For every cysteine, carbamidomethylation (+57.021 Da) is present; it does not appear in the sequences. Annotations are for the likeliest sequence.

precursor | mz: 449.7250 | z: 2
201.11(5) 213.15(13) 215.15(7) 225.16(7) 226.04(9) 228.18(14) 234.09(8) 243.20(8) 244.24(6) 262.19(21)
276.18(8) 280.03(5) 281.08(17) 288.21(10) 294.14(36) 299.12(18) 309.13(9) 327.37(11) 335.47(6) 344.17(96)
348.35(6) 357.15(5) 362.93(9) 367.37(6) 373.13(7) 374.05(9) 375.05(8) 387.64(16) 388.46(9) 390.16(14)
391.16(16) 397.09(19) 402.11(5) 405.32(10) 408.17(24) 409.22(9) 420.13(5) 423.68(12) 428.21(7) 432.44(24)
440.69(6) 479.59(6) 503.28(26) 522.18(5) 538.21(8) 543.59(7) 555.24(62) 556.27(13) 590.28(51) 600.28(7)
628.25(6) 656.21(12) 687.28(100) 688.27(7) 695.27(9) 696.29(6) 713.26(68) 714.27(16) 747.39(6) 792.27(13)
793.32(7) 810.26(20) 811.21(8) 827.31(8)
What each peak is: y2 +FK = 294.14, y3 +N = 408.17, y4 +F = 555.24, y5 +T = 656.21, y6 +G = 713.26, y6^2+ = 357.15, y7 +N = 827.31, b3 +ANG = 243.20, b4 +T = 344.17, y2-18 = 276.18, y3-18 = 390.16, y3-17 = 391.16, y4-17 = 538.21, y6-18 = 695.27, b3-18 = 225.16, b3-17 = 226.04, a3 = 215.15, p-18^2+ = 440.69, y3 13C = 409.22, y4 13C = 556.27, y6 13C = 714.27
Peptide: ANGTFNFK
ID confidence: 99%
Mods: none | Organism: Bacillus subtilis | Neutral mass: 897.435 Da

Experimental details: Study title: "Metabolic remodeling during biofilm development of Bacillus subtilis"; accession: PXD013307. Material from Bacillus subtilis subsp. subtilis NCIB 3610 = ATCC 6051 = DSM 10 was analysed. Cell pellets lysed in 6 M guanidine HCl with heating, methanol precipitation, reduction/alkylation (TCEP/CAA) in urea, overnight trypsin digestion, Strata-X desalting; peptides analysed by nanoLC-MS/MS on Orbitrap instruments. Experimental condition: strain: NCIB 3610; material: pellicle biofilm cells; time: 32 h. The protein sample was treated with trypsin for digestion. Fragmentation by HCD. The fragment scans are low resolution (about ±0.5 m/z).